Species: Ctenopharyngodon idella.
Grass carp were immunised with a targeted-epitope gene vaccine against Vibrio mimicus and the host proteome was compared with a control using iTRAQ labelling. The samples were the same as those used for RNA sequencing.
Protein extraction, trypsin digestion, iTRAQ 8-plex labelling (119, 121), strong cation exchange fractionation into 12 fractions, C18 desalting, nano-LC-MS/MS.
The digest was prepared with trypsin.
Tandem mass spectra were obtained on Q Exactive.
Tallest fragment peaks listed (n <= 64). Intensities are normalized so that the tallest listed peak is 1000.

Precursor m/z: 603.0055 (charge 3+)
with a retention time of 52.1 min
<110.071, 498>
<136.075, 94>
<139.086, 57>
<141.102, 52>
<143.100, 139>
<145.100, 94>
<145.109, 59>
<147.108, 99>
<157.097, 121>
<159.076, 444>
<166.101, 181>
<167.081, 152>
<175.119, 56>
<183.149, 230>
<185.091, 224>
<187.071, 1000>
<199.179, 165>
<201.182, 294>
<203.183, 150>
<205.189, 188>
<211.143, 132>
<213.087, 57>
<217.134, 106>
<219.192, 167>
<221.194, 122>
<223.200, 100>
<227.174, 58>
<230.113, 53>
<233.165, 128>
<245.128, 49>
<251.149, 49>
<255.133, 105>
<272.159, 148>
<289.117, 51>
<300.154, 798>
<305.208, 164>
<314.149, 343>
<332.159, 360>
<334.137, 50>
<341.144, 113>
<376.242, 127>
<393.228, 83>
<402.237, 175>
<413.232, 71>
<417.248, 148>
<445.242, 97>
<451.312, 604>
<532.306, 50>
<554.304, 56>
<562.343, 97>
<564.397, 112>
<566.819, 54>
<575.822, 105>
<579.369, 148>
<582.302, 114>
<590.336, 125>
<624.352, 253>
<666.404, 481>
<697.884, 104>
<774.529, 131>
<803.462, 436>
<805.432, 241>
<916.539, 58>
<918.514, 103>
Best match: DALLFPSFIHSQK(+304.21)
Match probability: 99%
Modified residues: an iTRAQ 8-plex tag on K13
Molecular formula: C78[13C]7H131N20[15N]O22
Precursor mass error: -2.0 ppm
Matched intensity: 67%
Bond coverage: 11 of 12
Peak assignments: 110.071 immonium H; 157.097 int(PS-CO); 159.076 a2; 167.081 int(PS-H2O); 185.091 int(PS); 187.071 b2; 199.179 int(LL-CO); 217.134 int(FP-CO); 227.174 int(LL); 245.128 int(FP); 251.149 int(IH); 272.159 a3; 300.154 b3; 305.208 whole tag; 314.149 int(FPS-H2O); 332.159 int(FPS); 393.228 y4-H2O 2+; 402.237 y4 2+; 413.232 b4; 445.242 int(LFPS); 451.312 y1; 532.306 y6 2+; 562.343 y2-NH3; 566.819 y7-H2O 2+; 575.822 y7 2+; 579.369 y2; 582.302 int(PSFIH); 624.352 y8 2+; 666.404 y3; 697.884 y9 2+; 803.462 y4; 916.539 y5